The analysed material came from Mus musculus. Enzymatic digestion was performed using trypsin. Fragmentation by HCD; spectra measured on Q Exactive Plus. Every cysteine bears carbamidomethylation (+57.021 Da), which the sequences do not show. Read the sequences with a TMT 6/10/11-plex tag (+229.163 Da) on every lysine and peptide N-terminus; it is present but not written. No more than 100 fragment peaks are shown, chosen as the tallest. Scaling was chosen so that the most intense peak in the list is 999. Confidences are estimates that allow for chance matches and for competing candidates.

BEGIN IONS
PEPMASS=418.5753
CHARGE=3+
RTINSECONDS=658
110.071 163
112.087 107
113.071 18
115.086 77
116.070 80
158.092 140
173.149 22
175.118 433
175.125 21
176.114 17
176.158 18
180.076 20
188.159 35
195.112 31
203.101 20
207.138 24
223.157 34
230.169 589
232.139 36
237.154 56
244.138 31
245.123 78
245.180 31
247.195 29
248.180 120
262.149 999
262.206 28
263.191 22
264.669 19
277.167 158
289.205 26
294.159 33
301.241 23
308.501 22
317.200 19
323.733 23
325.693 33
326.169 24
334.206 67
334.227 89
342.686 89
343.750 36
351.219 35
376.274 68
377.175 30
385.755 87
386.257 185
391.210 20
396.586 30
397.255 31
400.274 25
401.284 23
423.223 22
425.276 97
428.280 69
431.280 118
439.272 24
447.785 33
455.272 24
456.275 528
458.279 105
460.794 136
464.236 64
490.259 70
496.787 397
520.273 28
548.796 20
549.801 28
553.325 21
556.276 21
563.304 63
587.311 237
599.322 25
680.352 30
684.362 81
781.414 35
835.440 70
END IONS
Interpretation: SRPPPLDSR (prob. 99%)
PTMs: only the fixed ones
Molecular formula: C51[13C]4H93N16[15N]O16
Precursor error: -4.0 ppm
Share of listed intensity explained: 65%
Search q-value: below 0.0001
Protein's organism: Mus musculus
Order not shown by the fragments: none
Identified fragments: R-NH3 immonium 112.087; y1-NH3 158.092; y1 175.118; internal PP 195.112; whole tag 230.169; b2^2 237.154; y2-H2O 244.138; y2-NH3 245.123; y2 262.149; b3-NH3^2 277.167; a1 289.205; y5^2 294.159; b1 317.200; b4-NH3^2 325.693; internal PLD 326.169; b4^2 334.206; y6^2 342.686; y3 377.175; y7^2 391.210; internal PPLD 423.223; b6^2 439.272; b2-NH3 456.275; y4 490.259; b7^2 496.787; internal PPPLD 520.273; b3-NH3 553.325; y5 587.311; y6 684.362; y7 781.414